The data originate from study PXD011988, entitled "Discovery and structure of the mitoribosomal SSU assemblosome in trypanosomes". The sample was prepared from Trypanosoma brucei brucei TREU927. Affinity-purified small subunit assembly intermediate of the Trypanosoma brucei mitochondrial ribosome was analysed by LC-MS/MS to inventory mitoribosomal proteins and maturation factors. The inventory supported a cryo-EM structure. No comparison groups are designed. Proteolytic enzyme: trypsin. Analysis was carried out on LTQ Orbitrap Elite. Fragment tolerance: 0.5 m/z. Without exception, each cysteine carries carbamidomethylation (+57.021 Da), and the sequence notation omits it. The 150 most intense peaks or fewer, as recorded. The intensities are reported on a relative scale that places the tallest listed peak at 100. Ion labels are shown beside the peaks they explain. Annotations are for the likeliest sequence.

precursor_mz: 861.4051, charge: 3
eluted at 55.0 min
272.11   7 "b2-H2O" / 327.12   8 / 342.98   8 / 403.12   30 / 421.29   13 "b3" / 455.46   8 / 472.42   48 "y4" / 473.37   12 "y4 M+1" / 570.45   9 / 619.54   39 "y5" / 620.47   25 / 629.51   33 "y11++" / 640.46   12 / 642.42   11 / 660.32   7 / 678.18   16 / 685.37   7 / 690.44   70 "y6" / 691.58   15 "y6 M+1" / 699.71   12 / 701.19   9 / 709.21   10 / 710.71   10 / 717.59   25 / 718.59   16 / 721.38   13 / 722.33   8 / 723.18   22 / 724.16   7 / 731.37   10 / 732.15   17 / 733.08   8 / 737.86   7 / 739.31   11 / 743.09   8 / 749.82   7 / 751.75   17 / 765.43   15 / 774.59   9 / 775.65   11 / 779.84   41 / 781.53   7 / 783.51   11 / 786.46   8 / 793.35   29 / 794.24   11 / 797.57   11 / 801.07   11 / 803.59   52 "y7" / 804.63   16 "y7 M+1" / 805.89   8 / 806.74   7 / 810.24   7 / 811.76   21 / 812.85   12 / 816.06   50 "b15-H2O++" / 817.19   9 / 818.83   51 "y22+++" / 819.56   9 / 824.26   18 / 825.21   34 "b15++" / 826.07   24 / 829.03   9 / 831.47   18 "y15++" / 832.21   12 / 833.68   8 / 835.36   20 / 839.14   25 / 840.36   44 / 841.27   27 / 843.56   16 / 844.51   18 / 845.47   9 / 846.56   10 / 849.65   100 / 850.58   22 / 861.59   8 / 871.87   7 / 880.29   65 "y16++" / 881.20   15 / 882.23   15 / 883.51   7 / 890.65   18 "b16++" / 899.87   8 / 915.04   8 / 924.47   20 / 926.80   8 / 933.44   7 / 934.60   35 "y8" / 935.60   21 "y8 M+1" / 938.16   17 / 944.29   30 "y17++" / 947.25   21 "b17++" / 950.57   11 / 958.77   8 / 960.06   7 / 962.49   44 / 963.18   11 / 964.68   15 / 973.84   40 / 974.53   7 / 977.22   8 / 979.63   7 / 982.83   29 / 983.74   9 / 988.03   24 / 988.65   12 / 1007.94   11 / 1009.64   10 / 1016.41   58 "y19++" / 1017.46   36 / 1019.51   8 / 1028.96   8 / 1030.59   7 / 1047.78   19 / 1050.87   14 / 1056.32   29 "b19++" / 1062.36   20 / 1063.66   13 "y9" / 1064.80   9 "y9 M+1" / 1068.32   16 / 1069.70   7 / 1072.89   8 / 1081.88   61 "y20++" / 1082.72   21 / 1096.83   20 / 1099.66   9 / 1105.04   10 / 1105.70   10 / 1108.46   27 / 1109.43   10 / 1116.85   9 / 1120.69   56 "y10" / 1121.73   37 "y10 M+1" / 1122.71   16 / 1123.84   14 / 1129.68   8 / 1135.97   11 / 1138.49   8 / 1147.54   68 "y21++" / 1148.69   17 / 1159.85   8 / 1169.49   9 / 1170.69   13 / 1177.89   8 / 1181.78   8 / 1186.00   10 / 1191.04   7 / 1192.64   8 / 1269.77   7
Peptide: ECMMGSKPSLFGHGEMLAFPSLR
Confidence: very high
Mods: only the fixed ones
Molecular formula: C112H176N30O32S4
Calculated monoisotopic mass: 2581.1950 Da
Error: -0.6 ppm
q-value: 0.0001
Protein match: Mitochondrial processing peptidase alpha subunit, putative (Tb11.02.1480, Q386B6)
Organism: Trypanosoma brucei
Residues whose order the peaks leave open: G5-S6, S9-G12, P20-R23